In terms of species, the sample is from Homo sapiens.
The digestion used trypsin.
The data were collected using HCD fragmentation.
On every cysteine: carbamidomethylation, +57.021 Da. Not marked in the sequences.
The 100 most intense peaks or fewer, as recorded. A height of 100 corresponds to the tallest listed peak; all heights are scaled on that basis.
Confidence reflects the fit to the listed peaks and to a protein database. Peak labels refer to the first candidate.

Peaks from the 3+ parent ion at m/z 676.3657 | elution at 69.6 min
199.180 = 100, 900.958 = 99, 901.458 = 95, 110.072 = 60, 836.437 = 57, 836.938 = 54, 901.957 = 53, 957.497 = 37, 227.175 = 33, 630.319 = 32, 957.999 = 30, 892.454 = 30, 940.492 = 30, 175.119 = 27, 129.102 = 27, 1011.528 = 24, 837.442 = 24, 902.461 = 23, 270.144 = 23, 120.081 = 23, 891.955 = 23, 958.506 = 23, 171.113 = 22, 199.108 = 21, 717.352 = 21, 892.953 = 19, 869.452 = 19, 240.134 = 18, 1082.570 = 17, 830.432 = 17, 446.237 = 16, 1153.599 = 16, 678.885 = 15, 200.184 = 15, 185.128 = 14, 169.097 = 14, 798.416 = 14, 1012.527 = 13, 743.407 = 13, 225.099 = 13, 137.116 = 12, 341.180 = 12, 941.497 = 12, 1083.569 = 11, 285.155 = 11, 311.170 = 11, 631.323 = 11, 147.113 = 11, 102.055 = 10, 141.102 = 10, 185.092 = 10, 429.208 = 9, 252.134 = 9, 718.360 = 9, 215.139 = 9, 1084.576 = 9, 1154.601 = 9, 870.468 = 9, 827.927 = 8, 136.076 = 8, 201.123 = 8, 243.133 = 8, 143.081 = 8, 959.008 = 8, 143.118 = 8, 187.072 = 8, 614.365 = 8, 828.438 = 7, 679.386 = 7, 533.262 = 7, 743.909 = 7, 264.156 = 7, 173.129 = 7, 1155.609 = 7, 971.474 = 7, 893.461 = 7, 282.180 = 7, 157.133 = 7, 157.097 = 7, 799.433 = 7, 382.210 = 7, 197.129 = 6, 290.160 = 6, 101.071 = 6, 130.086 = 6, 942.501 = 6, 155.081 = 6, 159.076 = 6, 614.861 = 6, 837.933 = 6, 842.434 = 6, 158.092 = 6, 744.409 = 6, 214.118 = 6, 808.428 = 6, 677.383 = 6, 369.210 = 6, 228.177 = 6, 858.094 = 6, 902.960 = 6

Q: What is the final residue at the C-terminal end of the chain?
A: Residue: arginine (R).

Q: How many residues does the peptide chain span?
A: Its length is 18 residues.

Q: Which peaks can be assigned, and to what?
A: 175.119 = y1 +R, 446.237 = y4 +PSS, 533.262 = y5 +S, 630.319 = y6 +P, 717.352 = y7 +S, 830.432 = y8 +L, 614.365 = y11++ +RLK, 678.885 = y12++ +E, 743.407 = y13++ +E, 836.437 = y15++ +GE, 900.958 = y16++ +E, 957.497 = y17++ +L, 227.175 = b2 +LL, 158.092 = y1-NH3, 429.208 = y4-NH3, 827.927 = y15-NH3++, 891.955 = y16-H2O++, 892.454 = y16-NH3++, 199.180 = a2, 157.097 = int. SP-CO, 159.076 = int. EG-CO, 173.129 = int. LS-CO, 185.092 = int. SP, 187.072 = int. EG, 201.123 = int. LS, 215.139 = int. LE-CO, 243.133 = int. LE, 102.055 = imm E, 200.184 = a2 isotope, 228.177 = b2 isotope, 631.323 = y6 isotope, 679.386 = y12++ isotope, 718.360 = y7 isotope, 743.909 = y13++ isotope, 744.409 = y13++ 2nd isotope, 836.938 = y15++ isotope, 837.442 = y15++ 2nd isotope, 892.953 = y16-NH3++ isotope, 893.461 = y16-NH3++ 2nd isotope, 901.458 = y16++ isotope, 901.957 = y16++ 2nd isotope, 902.461 = y16++ 3rd isotope, 957.999 = y17++ isotope, 958.506 = y17++ 2nd isotope, 959.008 = y17++ 3rd isotope

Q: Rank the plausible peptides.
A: LLEGEEERLKLSPSPSSR (99%)